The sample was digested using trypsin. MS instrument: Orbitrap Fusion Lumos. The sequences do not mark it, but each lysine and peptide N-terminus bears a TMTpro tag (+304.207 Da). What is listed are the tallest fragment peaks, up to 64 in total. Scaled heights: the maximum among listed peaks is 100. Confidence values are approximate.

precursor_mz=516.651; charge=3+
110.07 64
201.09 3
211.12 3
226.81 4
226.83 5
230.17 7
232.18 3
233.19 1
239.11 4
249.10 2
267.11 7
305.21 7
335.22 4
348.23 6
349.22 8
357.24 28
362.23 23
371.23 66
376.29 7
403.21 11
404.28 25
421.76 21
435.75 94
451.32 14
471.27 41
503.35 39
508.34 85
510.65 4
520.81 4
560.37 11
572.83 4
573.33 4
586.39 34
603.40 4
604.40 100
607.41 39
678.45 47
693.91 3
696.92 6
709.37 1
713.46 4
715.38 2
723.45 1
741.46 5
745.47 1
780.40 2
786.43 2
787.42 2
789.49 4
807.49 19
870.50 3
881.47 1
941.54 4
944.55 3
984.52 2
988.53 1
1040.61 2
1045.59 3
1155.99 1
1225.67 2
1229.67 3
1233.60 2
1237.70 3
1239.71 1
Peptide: VVTHEAVGK
Reliability: 0.99
Alternatives: n/a
Mods: only the fixed ones
Formula: C57[13C]14H120N14[15N]4O19
Intensity explained: 84%
Cleavages seen: 8 of 8
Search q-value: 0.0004
Neutral mass: 1546.931 Da
Assigned peaks: [(451.32, "y(1)"), (508.34, "y(2)"), (607.41, "y(3)"), (678.45, "y(4)"), (807.49, "y(5)"), (944.55, "y(6)"), (1045.59, "y(7)"), (572.83, "y(8)++"), (404.28, "b(1)"), (503.35, "b(2)"), (604.40, "b(3)"), (741.46, "b(4)"), (371.23, "b(4)++"), (870.50, "b(5)"), (435.75, "b(5)++"), (941.54, "b(6)"), (471.27, "b(6)++"), (1040.61, "b(7)"), (520.81, "b(7)++"), (789.49, "y(5)-H2O"), (586.39, "b(3)-H2O"), (723.45, "b(4)-H2O"), (362.23, "b(4)-H2O++"), (376.29, "a(1)"), (713.46, "a(4)"), (510.65, "precursor-H2O+++"), (201.09, "int EA"), (211.12, "int TH-CO"), (239.11, "int TH"), (249.10, "int HE-H2O"), (267.11, "int HE"), (110.07, "immonium H"), (305.21, "intact tag"), (573.33, "y(8)++ isotope")]